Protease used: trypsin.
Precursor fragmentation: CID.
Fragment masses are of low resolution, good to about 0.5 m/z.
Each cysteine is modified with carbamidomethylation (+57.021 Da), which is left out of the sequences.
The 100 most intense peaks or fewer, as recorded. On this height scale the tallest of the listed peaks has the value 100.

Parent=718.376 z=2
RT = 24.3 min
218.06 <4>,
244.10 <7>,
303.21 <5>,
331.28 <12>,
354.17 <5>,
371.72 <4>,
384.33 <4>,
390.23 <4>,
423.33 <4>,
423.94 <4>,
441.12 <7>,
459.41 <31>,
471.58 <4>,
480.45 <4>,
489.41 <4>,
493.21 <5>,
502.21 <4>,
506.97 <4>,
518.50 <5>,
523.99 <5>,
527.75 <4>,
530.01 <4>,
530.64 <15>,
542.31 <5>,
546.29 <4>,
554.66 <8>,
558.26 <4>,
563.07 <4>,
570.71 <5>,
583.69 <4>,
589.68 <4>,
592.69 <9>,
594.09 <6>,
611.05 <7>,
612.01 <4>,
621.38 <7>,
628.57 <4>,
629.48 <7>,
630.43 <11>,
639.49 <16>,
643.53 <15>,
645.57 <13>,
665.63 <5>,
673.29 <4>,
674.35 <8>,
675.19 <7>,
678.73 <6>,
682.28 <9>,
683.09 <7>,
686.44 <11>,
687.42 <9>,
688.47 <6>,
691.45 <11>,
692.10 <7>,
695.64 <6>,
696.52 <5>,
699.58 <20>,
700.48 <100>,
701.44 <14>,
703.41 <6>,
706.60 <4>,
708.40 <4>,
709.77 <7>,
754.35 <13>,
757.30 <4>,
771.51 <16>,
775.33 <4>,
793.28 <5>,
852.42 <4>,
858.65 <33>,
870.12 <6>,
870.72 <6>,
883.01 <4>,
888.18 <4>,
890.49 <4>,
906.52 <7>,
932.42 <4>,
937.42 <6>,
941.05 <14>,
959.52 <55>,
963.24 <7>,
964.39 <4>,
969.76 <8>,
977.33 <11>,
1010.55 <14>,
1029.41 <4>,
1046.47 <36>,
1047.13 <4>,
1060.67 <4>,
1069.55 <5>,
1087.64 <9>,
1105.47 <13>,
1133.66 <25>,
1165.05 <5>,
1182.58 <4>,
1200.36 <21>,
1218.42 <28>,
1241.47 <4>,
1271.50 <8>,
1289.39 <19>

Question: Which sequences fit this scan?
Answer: SAGSSSTSQLAGAIAK
Conf.: 99%

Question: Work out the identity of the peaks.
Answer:
218.06: y2
303.21: b4
331.28: y3
384.33: y4-18
390.23: b5
459.41: y5
530.64: y6
630.43: y14-18^2
639.49: y14^2
643.53: y7
754.35: y8-17
771.51: y8
775.33: b9-18
793.28: b9
858.65: y9
906.52: b10
959.52: y10
977.33: b11
1046.47: y11
1087.64: b13-18
1105.47: b13
1133.66: y12
1218.42: b14